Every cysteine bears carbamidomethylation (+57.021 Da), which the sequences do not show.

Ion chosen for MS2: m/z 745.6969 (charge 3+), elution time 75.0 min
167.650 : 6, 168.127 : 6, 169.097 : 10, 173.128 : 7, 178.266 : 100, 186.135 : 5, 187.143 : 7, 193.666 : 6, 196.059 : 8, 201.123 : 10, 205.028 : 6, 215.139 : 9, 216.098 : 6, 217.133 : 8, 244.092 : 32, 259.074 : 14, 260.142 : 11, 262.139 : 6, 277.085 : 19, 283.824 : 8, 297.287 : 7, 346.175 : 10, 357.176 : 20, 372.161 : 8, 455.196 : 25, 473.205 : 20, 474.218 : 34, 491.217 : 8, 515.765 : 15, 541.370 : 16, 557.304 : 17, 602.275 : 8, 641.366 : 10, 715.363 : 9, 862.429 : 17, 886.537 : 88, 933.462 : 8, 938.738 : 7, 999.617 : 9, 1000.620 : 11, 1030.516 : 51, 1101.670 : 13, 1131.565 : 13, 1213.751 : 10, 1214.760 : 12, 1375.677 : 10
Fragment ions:
262.14 y2
474.22 y4
602.28 y5
715.36 y6
862.43 y7
933.46 y8
1030.52 y9
515.77 y9^2
1131.57 y10
1375.68 y12
244.09 b2
357.18 b3
216.10 a2
346.18 int(PFT)
557.30 int(PAFLQ)
ID: NEIVTDTSPFTPAFLQPDDK, 99%
Modified residues: none
Formula: C100H151N23O35
From protein: Microtubule-associated protein (MAP2, A0A8I5R684)
Observed mass: 2234.069 Da
Order not shown by the fragments: N1-E2, V4-S8, P9-F10, P17-D18, D19-K20
Apparently also in the isolation window: EM(+15.99)LTLPTFPVVVK, charge 2, m/z 745.42; its peaks: b2 277.09, b4 491.22, y5 541.37, y8 886.54, y9 999.62, y11 1213.75

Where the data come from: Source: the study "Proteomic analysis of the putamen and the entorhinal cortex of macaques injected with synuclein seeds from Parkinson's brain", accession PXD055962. The digest was prepared with trypsin. Note that the data were acquired on Orbitrap Fusion Lumos with HCD fragmentation.